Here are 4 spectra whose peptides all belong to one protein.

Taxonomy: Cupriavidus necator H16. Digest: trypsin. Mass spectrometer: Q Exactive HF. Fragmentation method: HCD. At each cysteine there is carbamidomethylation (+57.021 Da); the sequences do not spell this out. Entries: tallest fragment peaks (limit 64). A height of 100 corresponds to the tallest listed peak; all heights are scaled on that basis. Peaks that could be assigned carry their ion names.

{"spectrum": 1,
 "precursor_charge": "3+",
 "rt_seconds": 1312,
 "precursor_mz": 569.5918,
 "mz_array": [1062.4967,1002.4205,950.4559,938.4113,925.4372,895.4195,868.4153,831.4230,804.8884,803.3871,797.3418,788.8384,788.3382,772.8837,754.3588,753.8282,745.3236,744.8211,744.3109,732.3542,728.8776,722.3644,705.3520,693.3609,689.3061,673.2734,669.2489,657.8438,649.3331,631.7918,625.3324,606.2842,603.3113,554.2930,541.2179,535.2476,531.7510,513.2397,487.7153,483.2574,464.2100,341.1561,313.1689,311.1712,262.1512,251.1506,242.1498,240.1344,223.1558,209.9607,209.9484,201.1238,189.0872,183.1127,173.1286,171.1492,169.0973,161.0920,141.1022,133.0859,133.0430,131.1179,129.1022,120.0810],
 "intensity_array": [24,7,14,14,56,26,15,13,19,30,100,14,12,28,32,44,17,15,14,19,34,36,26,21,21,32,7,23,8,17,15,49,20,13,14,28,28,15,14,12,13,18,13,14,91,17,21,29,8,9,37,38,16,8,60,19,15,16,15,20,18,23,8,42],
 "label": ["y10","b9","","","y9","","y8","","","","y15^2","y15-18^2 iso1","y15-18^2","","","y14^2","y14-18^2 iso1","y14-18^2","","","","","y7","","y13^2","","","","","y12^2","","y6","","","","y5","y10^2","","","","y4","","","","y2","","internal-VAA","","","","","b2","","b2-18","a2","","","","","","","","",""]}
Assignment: LSEDAEHGYVAASDSR
Est. probability: 99%
Other possibilities: -

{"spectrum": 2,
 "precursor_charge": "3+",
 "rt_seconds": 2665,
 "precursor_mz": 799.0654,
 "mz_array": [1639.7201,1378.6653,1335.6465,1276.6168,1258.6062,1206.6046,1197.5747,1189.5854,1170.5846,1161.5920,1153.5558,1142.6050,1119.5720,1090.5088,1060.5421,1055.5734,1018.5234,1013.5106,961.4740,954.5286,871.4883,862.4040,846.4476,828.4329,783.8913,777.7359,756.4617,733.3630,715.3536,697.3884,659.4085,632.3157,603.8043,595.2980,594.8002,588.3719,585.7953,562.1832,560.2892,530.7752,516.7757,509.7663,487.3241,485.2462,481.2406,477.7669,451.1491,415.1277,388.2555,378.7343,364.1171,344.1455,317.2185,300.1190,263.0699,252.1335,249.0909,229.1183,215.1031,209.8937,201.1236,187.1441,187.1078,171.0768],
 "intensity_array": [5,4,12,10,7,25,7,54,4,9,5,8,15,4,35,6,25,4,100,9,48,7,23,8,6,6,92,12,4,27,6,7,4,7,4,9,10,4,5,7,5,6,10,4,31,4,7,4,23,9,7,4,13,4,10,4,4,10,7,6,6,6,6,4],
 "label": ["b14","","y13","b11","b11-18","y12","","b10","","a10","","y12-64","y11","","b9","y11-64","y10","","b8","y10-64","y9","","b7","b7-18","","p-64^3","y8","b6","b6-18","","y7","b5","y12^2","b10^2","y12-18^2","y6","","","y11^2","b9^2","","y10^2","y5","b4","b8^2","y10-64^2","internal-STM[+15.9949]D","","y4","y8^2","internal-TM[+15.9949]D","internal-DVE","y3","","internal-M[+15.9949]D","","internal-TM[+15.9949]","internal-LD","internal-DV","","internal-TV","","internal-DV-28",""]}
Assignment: VNRDFTLDVESTM[+15.9949]DPATVAGLK
Est. probability: 99%
Other possibilities: -

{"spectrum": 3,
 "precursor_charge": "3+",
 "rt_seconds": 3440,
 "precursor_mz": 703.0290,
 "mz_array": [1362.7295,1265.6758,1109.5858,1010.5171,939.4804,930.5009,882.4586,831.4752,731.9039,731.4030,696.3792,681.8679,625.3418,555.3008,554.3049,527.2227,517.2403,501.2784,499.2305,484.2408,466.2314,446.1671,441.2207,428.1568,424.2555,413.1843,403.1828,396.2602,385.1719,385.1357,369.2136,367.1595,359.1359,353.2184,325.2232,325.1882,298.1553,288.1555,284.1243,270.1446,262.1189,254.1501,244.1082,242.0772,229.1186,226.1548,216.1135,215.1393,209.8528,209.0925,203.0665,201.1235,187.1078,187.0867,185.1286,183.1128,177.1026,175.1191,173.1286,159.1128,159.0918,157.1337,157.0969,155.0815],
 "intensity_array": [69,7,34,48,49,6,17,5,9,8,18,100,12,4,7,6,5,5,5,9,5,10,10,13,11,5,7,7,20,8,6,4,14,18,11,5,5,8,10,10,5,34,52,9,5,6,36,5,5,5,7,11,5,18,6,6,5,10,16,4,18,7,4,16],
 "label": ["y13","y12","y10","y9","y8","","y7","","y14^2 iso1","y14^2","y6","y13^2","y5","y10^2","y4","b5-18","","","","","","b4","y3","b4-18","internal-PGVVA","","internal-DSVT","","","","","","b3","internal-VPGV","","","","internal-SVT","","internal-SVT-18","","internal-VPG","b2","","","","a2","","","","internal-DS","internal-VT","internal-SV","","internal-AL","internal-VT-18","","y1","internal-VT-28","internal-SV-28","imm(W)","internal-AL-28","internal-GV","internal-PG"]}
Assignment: GWDSVTVPGVVAGWAALHER
Est. probability: 99%
Other possibilities: -

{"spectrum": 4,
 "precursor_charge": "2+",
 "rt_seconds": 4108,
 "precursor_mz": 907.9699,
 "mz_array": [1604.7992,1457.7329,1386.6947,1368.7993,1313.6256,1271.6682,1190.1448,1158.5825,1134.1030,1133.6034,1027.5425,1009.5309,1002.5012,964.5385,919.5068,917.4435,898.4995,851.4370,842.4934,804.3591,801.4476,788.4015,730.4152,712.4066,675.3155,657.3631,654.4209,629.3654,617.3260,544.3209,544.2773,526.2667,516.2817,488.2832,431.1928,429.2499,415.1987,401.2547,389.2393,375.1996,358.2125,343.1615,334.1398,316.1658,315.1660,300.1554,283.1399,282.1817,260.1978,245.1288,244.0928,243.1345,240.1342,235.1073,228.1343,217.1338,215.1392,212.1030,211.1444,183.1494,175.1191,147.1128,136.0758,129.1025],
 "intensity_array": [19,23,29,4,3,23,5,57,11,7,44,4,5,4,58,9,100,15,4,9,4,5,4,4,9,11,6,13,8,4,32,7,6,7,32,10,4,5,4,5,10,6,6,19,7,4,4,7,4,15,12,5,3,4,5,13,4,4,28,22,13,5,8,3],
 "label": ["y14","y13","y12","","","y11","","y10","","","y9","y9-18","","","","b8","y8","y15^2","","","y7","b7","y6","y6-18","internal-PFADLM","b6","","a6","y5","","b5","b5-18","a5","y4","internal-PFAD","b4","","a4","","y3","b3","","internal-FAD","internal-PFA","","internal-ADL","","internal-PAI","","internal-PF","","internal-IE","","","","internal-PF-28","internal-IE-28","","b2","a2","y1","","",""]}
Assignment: LPFADLMEPAIEIAER
Est. probability: 99%
Other possibilities: -

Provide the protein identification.
Glutathione hydrolase proenzyme (ggt2b, Q0K812).

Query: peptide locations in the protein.
GWDSVTVPGVVAGWAALHER (115-134), LPFADLMEPAIEIAER (138-153), VNRDFTLDVESTMDPATVAGLK (472-493), LSEDAEHGYVAASDSR (518-533).

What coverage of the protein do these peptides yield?
In residues: 74 of 541, or 14%.